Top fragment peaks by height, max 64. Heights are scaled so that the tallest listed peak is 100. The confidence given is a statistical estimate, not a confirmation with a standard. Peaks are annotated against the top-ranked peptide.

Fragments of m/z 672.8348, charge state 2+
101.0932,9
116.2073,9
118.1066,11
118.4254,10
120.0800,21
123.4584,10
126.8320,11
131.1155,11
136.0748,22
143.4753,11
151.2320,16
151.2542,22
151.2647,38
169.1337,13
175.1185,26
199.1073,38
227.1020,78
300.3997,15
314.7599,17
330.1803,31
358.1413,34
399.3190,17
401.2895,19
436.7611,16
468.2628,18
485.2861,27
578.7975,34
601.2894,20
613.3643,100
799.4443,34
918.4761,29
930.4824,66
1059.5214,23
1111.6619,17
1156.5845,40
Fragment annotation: y1+ +R = 175.12 | y3+ +LI = 401.29 | y5+ +PD = 613.36 | y6+ +W = 799.44 | y7+ +M = 930.48 | y8+ +E = 1059.52 | y9+ +P = 1156.58 | y9++ = 578.80 | int(PEM) = 358.14
Best match: STPEMWPDLIR - 0.99
Modifications: none
Chemical formula: C60H93N15O18S
Mass error: +0.5 ppm
Order not fixed by the main ion series: S1-T2, P7-D8

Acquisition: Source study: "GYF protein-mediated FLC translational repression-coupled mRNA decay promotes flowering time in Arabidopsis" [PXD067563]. Species: Arabidopsis thaliana. The sample: material: seedlings; time: 1 week old; genotype: wild type; treatment: GFP-Trap pull-down; extract: GFP-Trap immunoprecipitate, on-bead digest. Enzymatic digestion was performed using trypsin. Instrument and fragmentation method: Orbitrap Eclipse, HCD.